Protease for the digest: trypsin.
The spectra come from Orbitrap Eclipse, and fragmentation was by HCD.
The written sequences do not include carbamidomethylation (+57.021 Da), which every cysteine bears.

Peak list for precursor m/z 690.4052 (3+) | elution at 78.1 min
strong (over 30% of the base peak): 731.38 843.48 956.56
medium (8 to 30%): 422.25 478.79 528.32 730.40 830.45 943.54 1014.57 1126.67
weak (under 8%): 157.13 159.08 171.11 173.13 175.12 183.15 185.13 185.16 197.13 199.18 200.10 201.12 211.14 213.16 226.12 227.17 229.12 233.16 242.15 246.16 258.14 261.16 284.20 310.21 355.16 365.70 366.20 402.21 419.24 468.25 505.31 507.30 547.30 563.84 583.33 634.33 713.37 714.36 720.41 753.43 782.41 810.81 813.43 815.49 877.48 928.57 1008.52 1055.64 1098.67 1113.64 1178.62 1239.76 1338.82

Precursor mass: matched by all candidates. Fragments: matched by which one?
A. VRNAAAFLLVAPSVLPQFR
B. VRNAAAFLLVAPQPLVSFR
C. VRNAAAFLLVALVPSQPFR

C fits best. Looking at matched b and y ions, we get 16 for A, 15 for B and 23 for C.

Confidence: 99%
Peak annotations:
  157.13 internal-AL-CO
  171.11 internal-VA
  175.12 y(1)+
  185.13 internal-AL
  185.16 internal-LV-CO
  197.13 internal-VP
  199.18 internal-LL-CO
  213.16 internal-LV
  226.12 internal-QP
  227.17 internal-LL
  233.16 internal-FL-CO
  261.16 internal-FL
  284.20 internal-LVA
  310.21 internal-LVP
  365.70 b(7)++
  366.20 y(6)++
  402.21 y(3)-NH3+
  419.24 y(3)+
  422.25 b(8)++
  478.79 b(9)++
  528.32 b(10)++
  547.30 y(4)+
  563.84 b(11)++
  583.33 b(6)+
  634.33 y(5)+
  713.37 b(7)-NH3+
  714.36 y(6)-NH3+
  730.40 b(7)+
  731.38 y(6)+
  813.43 y(7)-NH3+
  815.49 a(8)+
  830.45 y(7)+
  843.48 b(8)+
  928.57 a(9)+
  943.54 y(8)+
  956.56 b(9)+
  1014.57 y(9)+
  1055.64 b(10)+
  1098.67 a(11)+
  1113.64 y(10)+
  1126.67 b(11)+
  1239.76 b(12)+
  1338.82 b(13)+